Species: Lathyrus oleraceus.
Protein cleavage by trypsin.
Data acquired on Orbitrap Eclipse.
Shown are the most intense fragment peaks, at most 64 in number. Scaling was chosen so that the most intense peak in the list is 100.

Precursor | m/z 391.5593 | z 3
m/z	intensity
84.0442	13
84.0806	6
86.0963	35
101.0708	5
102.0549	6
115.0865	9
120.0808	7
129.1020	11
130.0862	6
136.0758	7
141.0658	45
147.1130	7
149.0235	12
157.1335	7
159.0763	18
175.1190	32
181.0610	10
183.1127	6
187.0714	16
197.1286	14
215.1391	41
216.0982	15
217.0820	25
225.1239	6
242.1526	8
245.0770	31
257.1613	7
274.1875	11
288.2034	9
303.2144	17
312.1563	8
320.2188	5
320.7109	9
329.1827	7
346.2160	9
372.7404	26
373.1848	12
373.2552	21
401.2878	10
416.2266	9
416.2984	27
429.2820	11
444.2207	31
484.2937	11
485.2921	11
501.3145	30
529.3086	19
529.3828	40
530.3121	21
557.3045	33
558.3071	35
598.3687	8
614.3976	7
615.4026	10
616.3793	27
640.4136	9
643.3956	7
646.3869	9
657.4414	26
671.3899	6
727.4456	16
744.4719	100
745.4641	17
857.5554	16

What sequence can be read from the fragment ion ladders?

The 3+ precursor at m/z 391.5593 corresponds to a neutral mass of 1171.656 Da.

y ions: C-terminus first, starting mass water plus a proton (19.018):
y1 147.1130: +128.0952 = K
y2 303.2144: +156.1014 = R
y3 416.2984: +113.0840 = L/I
y4 529.3828: +113.0844 = L/I
y5 657.4414: +128.0586 = Q
y6 744.4719: +87.0305 = S
y7 857.5554: +113.0835 = L/I
From the end of the y ladder to the whole peptide (MH+): 315.11 = a gap (could be E + W, in either order)

Together the steps give {315.11}LSQLLRK, with each open stretch written as its mass. I and L are not distinguished.

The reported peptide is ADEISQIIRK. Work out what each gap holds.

315.11 Da is ADE, whose residues add up to 315.107.
The peptide's calculated mass is 1171.656 Da.

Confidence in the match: 0.99
Fragment matches:
84.0442 → imm. E-H2O
84.0806 → imm. K-NH3
86.0963 → imm. L/I
101.0708 → imm. Q
102.0549 → imm. E
129.1020 → y1-H2O+
130.0862 → y1-NH3+
147.1130 → y1+
159.0763 → a2+
187.0714 → b2+
303.2144 → y2+
320.7109 → y5-NH3++
329.1827 → int(ISQ)
372.7404 → y6++
416.2984 → y3+
429.2820 → y7++
485.2921 → y8-NH3++
529.3828 → y4+
640.4136 → y5-NH3+
657.4414 → y5+
727.4456 → y6-NH3+
744.4719 → y6+
857.5554 → y7+
Looks chimeric with: RSEALLQVVR [z=3] - y1+ 175.1190, y2+ 274.1875, b3+ 373.1848, y3+ 373.2552, b4+ 444.2207, y4+ 501.3145, b5+ 557.3045, y5+ 614.3976